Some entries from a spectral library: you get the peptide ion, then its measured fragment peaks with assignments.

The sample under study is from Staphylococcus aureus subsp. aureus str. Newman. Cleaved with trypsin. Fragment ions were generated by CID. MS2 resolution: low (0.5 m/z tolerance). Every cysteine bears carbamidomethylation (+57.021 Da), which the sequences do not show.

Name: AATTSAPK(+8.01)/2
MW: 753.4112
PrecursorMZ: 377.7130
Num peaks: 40
137.1 2
143.1 1
155.1 2
195.1 2
246.2 1
261.2 1
264.2 3
290.1 2
297.6 2
302.1 1
303.0 2
306.2 1
306.9 2
309.1 3
310.2 1
315.3 1
327.3 1
332.2 1
333.2 4 y7-H2O²⁺
334.1 3
341.1 2
342.2 2
345.5 1
346.4 2
348.4 1
349.3 2
350.4 1
353.8 1
355.9 2
359.4 15
360.2 9
361.2 1
365.5 2
368.7 100 p-H2O²⁺
369.6 1
371.5 2
410.3 1
511.4 2
611.5 1
612.4 9 y6
Confidence in the match: 98%

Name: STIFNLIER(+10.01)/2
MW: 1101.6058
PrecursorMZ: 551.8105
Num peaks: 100
171.1 2
185.2 4 y1
189.1 4 b2
233.2 2
257.2 2
261.2 2
284.1 25 b3-H2O
295.9 2
302.2 6 b3
313.3 2
314.2 16 y2
371.4 1
387.2 1
403.4 2
404.3 2
421.2 6 a4
426.5 2
427.3 29 y3
431.2 3 b4-H2O
449.2 10 b4
457.8 43 y7²⁺
466.3 2
476.0 2
483.3 1
488.4 2
501.7 5
502.6 1
508.3 2 y8²⁺
513.5 2
518.4 2
521.1 2
523.5 1
525.1 2
527.7 3
528.3 5
529.2 1
533.7 10
534.4 5
538.5 3
539.6 4
540.4 15 y4
542.8 58 p-H2O²⁺
543.4 5
563.4 2
568.3 1
583.1 1
588.6 2
589.4 2
590.5 1
601.4 2
618.7 2
624.5 2
636.2 1
637.4 1
640.6 3
650.2 1
653.4 6
654.4 53 y5
655.3 1 y5 iso1
658.2 7
659.4 10 b6-NH3
660.2 2 b6-NH3 iso1
676.4 6 b6
677.1 1
688.4 1
695.6 3
700.2 2
701.3 2
702.4 4
703.5 3
709.1 2
710.3 1
712.7 1
716.7 1
719.4 2
728.7 2
752.3 1
753.4 2
754.5 3
770.2 3
771.4 3 b7-H2O
772.5 5 b7-NH3
783.8 1
784.6 1
789.6 4 b7
791.1 2
800.6 8
801.5 100 y6
802.5 2 y6 iso1
812.7 2
883.1 1
897.6 1
899.9 1
900.6 3 b8-H2O
901.6 3
913.6 3
914.6 43 y7
918.6 4 b8
931.6 4
937.6 2
Confidence in the match: 99%

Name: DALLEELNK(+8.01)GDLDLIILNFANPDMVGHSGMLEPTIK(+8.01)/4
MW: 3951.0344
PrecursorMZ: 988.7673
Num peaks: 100
365.5 6
560.4 6
569.4 7
589.6 21 y11²⁺
675.5 7
718.0 34 b13²⁺
726.1 10
745.5 7
754.7 6
756.0 9
759.1 6
760.6 6
764.7 11
765.8 11
774.3 44 b14²⁺
775.1 22
810.7 41 y15²⁺
822.2 8
831.0 45 b15²⁺
831.9 16
840.6 13
856.2 8
862.2 6
867.9 29
870.9 12
874.5 15
875.7 19
880.6 7
881.8 7
887.9 34 b16²⁺
889.7 11
903.3 78 y17²⁺
908.3 17
918.9 9
930.1 7
944.1 24 b17²⁺
944.9 8
951.6 14
954.2 9
958.6 6
971.1 20
976.7 37 y18²⁺
1025.0 43
1025.8 16
1033.6 100 y19²⁺
1034.5 33
1039.0 10
1044.4 7
1048.9 7
1055.6 7
1068.1 7
1072.8 7
1074.7 93 b19²⁺
1075.4 34
1081.8 8
1086.3 6
1090.2 38 y20²⁺
1090.8 19
1092.3 8
1095.7 12
1097.7 7
1100.9 7
1109.7 7
1110.6 16 b20²⁺
1113.8 10
1120.0 18
1121.3 19
1136.8 16
1138.0 38
1138.9 6
1140.0 23
1141.6 13
1144.9 6
1147.0 58 y21²⁺
1147.9 12
1152.3 13
1163.3 18
1167.3 12 b21²⁺
1169.7 6
1178.6 8 a11
1184.6 27
1185.9 9
1195.8 14
1203.6 24 y22²⁺
1204.7 12
1219.5 6
1222.1 7
1228.9 10
1235.1 6
1251.2 16
1271.3 6
1311.9 9
1314.3 7
1321.1 6
1329.9 13 b24-H2O²⁺
1343.9 12
1359.1 6
1388.5 12 b25²⁺
1434.5 14
1661.2 9
Confidence in the match: 99%